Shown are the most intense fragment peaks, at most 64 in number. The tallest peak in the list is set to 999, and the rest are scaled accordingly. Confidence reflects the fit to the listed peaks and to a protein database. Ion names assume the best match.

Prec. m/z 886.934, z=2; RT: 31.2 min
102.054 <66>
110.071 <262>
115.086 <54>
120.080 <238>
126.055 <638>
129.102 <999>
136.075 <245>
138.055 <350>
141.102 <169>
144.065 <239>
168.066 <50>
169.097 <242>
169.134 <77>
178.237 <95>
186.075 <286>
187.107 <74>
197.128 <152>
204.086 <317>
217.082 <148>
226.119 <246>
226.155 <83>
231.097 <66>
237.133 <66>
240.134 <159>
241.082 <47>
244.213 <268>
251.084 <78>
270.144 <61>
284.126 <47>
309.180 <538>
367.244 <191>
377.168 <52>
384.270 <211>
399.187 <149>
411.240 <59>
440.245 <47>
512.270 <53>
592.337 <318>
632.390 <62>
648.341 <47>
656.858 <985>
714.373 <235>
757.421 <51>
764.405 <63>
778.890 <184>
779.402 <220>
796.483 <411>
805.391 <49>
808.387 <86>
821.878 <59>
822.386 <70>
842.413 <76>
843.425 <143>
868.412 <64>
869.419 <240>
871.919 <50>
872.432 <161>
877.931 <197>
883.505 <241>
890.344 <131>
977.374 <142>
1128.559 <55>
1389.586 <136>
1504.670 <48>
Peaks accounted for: 656.858 = y12 2+, 796.483 = y7, 592.337 = y11 2+, 883.505 = y8, 120.080 = Imm-F, 714.373 = y13 2+, 384.270 = y3, 877.931 = precursor-H2O 2+, 367.244 = y3-NH3, 778.890 = y14 2+, 217.082 = b2, 843.425 = y15 2+, 977.374 = b9, 1389.586 = b13, 890.344 = b8, 822.386 = b15 2+ 13C, 102.054 = Imm-E, 821.878 = b15 2+, 648.341 = y12-NH3 2+
Call: SEEDEGSRSPPFAPRL-[Amidated] [99%]
Mods: amidation on the C-terminus
Matched intensity: 36%
Backbone bonds with an ion: 9 of 15
Measured neutral mass: 1771.853 Da

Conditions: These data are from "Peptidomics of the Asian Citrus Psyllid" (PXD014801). This one is from Diaphorina citri. The samples were not digested with a protease. Note that the instrument was Orbitrap Fusion Lumos.